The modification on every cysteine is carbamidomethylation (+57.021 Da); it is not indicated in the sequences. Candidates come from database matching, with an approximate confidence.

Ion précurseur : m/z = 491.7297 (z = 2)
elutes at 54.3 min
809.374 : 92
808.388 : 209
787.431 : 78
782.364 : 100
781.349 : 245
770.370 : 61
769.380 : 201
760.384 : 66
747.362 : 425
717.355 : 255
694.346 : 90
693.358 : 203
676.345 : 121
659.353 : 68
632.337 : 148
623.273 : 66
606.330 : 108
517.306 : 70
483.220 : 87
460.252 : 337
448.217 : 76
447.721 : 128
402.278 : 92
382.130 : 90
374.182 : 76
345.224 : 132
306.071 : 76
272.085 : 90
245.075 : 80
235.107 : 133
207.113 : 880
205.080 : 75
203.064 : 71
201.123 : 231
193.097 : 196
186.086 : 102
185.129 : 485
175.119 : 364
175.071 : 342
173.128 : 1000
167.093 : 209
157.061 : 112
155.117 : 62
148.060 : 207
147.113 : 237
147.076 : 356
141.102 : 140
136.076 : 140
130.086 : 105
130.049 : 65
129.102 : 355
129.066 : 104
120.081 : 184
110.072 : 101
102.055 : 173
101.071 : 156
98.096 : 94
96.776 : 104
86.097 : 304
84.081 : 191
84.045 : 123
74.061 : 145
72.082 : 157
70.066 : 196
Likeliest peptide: SSDSGSAMLK, confident, 99%
PTMs: none
Monoisotopic mass: 981.4437 Da
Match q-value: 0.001
Residues the ladder does not order: G5-L9
Labelled peaks:
mz,ion
84.081,imm(K-NH3)
86.097,imm(L/I)
129.102,y1-H2O
130.086,y1-NH3
147.076,a2
147.113,y1
157.061,b2-H2O
175.071,b2
272.085,b3-H2O
448.217,y9++
483.220,precursor-NH3++
606.330,y6
693.358,y7
808.388,y8

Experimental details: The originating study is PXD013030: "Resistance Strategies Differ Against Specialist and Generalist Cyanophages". Experimental condition: organism: Synechococcus; treatment: cyanophage infection. The digest was prepared with trypsin. Recorded with HCD fragmentation (instrument: Q Exactive).